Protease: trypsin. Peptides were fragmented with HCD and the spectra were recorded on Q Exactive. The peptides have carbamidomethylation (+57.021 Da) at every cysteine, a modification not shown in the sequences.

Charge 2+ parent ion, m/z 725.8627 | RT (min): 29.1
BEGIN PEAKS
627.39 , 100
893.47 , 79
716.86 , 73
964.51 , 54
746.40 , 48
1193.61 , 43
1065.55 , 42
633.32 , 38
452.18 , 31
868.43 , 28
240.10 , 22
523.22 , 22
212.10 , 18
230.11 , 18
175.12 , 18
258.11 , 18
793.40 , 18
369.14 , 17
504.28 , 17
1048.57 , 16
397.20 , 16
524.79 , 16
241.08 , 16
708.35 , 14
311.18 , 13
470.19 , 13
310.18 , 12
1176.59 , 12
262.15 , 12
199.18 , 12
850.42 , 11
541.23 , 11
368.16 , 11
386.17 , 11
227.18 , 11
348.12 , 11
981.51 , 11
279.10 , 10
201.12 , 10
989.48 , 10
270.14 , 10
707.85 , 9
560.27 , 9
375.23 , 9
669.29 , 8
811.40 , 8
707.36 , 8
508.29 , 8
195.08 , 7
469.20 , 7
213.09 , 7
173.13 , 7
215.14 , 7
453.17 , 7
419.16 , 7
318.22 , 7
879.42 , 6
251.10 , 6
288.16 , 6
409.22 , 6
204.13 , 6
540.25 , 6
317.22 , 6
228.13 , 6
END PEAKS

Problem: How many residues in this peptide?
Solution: A total of 12 residues.

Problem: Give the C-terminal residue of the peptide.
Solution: R = arginine.

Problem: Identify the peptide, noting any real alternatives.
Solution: QEQTAFIEEISR
Match confidence: firm, 99%

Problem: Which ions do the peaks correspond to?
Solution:
- y1, 175.12
- y2, 262.15
- y3, 375.23
- y4, 504.28
- y5, 633.32
- y6, 746.40
- y7, 893.47
- y8, 964.51
- y9, 1065.55
- y10, 1193.61
- b2, 258.11
- b3, 386.17
- y10-NH3, 1176.59
- b2-H2O, 240.10
- b2-NH3, 241.08
- b3-H2O, 368.16
- b3-NH3, 369.14
- b4-H2O, 469.20
- b4-NH3, 470.19
- b5-NH3, 541.23
- a2, 230.11
- prec-H2O^2, 716.86
- int IS-CO, 173.13
- int IS, 201.12

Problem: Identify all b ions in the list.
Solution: b2 and b3.

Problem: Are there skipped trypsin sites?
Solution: There are none.

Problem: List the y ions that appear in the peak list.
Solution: y1, y2, y3, y4, y5, y6, y7, y8, y9 and y10.

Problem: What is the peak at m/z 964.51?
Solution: m/z 964.51 represents y8, namely the last 8 residues (AFIEEISR), charge 1+.